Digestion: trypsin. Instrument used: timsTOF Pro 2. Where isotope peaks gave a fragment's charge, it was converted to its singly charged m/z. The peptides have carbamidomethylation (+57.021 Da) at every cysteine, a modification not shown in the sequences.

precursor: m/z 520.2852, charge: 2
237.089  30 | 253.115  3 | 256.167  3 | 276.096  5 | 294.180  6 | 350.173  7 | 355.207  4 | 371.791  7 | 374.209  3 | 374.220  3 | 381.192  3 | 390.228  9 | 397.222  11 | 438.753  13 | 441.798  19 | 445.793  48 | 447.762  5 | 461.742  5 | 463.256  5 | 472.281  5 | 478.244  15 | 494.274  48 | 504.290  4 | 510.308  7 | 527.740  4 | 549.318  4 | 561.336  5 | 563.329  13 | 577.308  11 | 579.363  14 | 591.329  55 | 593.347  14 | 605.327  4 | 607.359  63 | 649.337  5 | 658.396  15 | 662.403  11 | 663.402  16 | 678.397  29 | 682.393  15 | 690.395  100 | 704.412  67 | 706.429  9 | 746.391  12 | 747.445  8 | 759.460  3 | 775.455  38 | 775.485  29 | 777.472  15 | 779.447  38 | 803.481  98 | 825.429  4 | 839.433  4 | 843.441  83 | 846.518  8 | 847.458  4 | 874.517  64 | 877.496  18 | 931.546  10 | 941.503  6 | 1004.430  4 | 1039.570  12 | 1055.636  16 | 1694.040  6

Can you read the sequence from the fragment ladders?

For precursor m/z 520.2852 and charge 2+: neutral mass 1038.556 Da.

y series | from C-terminus | start H2O + H+ (19.018):
y2 237.089: +218.071 = perhaps A + M(+15.99), or M + S (order unknown)
y3 350.173: +113.084 = L/I
y4 463.256: +113.083 = L/I
y5 649.337: +186.081 = W
y6 746.391: +97.054 = P
y7 843.441: +97.050 = P
Beyond the last y ion, up to the whole peptide (MH+): 196.12 = perhaps P + V (order unknown)

Series: b; read from: N-terminus; start: a proton (1.007):
b 294.180: +293.173 = perhaps H + R (order unknown)
b 577.308: +283.128 = perhaps P + W (order unknown)
b 690.395: +113.087 = L/I
b 803.481: +113.086 = L/I
b 874.517: +71.036 = A
Subtract the last b ion from the whole peptide (MH+, less water): 147.04 = M(+15.99)

The steps fix <gap 196.12>PPWLLAM[Oxidation], where a mass stands for residues that they leave open. I and L are not distinguished.

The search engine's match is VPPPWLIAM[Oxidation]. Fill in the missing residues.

- VP: calculated 196.121, observed 196.12
Whole peptide: calculated 1038.557 Da, measured 1038.556.

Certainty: very high, 99%
Fragment annotation: 237.089 -> y(2), 294.180 -> b(3), 350.173 -> y(3), 381.192 -> PPW internal, 397.222 -> PWL internal, 463.256 -> y(4), 478.244 -> PPPW internal, 494.274 -> PPWL internal, 510.308 -> PWLI internal, 549.318 -> a(5), 577.308 -> b(5), 591.329 -> PPPWL internal, 607.359 -> PPWLI internal, 649.337 -> y(5), 662.403 -> a(6), 678.397 -> PPWLIA internal, 682.393 -> y(6)-CH4SO, 690.395 -> b(6), 704.412 -> PPPWLI internal, 746.391 -> y(6), 775.485 -> a(7), 779.447 -> y(7)-CH4SO, 803.481 -> b(7), 843.441 -> y(7), 846.518 -> a(8), 874.517 -> b(8)